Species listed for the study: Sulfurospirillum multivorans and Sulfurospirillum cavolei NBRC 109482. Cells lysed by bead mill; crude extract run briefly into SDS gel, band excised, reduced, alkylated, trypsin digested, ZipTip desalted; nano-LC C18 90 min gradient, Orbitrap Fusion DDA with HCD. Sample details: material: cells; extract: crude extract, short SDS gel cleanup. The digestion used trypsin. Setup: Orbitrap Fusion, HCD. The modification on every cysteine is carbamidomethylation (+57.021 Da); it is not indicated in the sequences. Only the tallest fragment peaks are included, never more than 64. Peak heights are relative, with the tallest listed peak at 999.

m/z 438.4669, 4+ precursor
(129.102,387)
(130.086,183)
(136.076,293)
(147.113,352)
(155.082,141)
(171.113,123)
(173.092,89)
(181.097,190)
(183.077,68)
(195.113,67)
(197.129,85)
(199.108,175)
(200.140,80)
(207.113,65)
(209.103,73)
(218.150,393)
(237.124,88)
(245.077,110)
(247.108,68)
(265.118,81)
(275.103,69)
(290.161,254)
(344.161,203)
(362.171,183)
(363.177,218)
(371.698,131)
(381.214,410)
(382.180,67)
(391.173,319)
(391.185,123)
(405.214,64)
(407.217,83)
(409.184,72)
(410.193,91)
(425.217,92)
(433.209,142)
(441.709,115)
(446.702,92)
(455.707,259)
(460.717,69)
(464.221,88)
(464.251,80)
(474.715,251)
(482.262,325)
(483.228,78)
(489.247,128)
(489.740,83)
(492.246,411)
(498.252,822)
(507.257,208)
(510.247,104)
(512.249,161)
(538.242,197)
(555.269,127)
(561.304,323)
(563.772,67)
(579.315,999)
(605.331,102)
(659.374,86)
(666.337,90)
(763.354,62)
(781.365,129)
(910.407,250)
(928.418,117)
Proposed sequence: EAAHFKDEIMPTYAK
Match probability: 99%
Close rivals: none in contention
PTMs: none
Theoretical neutral mass: 1749.8396 Da
Backbone bonds with an ion: 7 of 14
Labelled peaks: 129.102 -> y1-H2O+, 130.086 -> y1-NH3+, 136.076 -> imm. Y, 147.113 -> y1+, 171.113 -> int PT-CO, 173.092 -> a2+, 181.097 -> int PT-H2O, 183.077 -> b2-H2O+, 199.108 -> int PT, 200.140 -> y2-H2O+, 209.103 -> int AH, 218.150 -> y2+, 237.124 -> int TY-CO, 245.077 -> int DE, 247.108 -> int TY-H2O, 265.118 -> int TY, 290.161 -> y5++, 344.161 -> int PTY-H2O, 362.171 -> int PTY, 381.214 -> y3+, 391.173 -> b4-H2O+, 391.185 -> b7-H2O++, 409.184 -> b4+, 433.209 -> int PTYA, 455.707 -> b8-H2O++, 464.251 -> y4-H2O+, 482.262 -> y4+, 512.249 -> b9-H2O++, 538.242 -> b5-H2O+, 561.304 -> y5-H2O+, 579.315 -> y5+, 666.337 -> b6-H2O+, 781.365 -> b7-H2O+, 910.407 -> b8-H2O+, 928.418 -> b8+